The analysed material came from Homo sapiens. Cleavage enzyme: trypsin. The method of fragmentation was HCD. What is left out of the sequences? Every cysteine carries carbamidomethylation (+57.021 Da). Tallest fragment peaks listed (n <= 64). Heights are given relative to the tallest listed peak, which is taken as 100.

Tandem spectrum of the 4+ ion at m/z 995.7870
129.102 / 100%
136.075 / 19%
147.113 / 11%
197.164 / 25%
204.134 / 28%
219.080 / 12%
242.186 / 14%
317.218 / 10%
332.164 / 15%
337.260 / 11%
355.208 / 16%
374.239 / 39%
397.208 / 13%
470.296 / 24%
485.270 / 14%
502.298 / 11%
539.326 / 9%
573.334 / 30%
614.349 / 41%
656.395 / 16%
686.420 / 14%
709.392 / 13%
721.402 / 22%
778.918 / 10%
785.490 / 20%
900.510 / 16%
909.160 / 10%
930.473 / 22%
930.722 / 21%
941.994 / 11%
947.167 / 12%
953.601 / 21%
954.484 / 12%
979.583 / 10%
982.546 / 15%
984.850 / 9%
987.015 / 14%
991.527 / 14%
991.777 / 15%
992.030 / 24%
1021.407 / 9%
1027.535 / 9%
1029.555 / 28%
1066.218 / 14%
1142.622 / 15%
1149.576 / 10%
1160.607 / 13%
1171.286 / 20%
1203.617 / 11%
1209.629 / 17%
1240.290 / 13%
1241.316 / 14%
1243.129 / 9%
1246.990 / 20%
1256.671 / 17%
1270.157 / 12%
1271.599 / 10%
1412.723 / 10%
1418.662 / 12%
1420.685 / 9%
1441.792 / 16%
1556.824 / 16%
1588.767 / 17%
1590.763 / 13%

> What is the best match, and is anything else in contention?
KILDSVGIEADDDRLNKVISELN[Deamidated]GKNIEDVIAQGIGK, probability 0.99

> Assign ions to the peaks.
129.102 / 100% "y1-H2O"
136.075 / 19% "?"
147.113 / 11% "y1"
197.164 / 25% "?"
204.134 / 28% "y2"
219.080 / 12% "?"
242.186 / 14% "b2"
317.218 / 10% "y3"
332.164 / 15% "?"
337.260 / 11% "b3-H2O"
355.208 / 16% "?"
374.239 / 39% "y4"
397.208 / 13% "?"
470.296 / 24% "b4"
485.270 / 14% "y5-NH3"
502.298 / 11% "y5"
539.326 / 9% "b5-H2O"
573.334 / 30% "y6"
614.349 / 41% "?"
656.395 / 16% "b6"
686.420 / 14% "y7"
709.392 / 13% "?"
721.402 / 22% "y14^2"
778.918 / 10% "y15^2"
785.490 / 20% "y8"
900.510 / 16% "y9"
909.160 / 10% "?"
930.473 / 22% "?"
930.722 / 21% "?"
941.994 / 11% "b17^2"
947.167 / 12% "y26^3"
953.601 / 21% "?"
954.484 / 12% "?"
979.583 / 10% "?"
982.546 / 15% "?"
984.850 / 9% "?"
987.015 / 14% "?"
991.527 / 14% "b18^2"
991.777 / 15% "?"
992.030 / 24% "b18^2+i"
1021.407 / 9% "?"
1027.535 / 9% "b28^3"
1029.555 / 28% "y10"
1066.218 / 14% "?"
1142.622 / 15% "y11"
1149.576 / 10% "?"
1160.607 / 13% "?"
1171.286 / 20% "?"
1203.617 / 11% "?"
1209.629 / 17% "?"
1240.290 / 13% "?"
1241.316 / 14% "?"
1243.129 / 9% "?"
1246.990 / 20% "y35^3"
1256.671 / 17% "y12"
1270.157 / 12% "b23^2"
1271.599 / 10% "?"
1412.723 / 10% "?"
1418.662 / 12% "?"
1420.685 / 9% "?"
1441.792 / 16% "y14"
1556.824 / 16% "y15"
1588.767 / 17% "?"
1590.763 / 13% "?"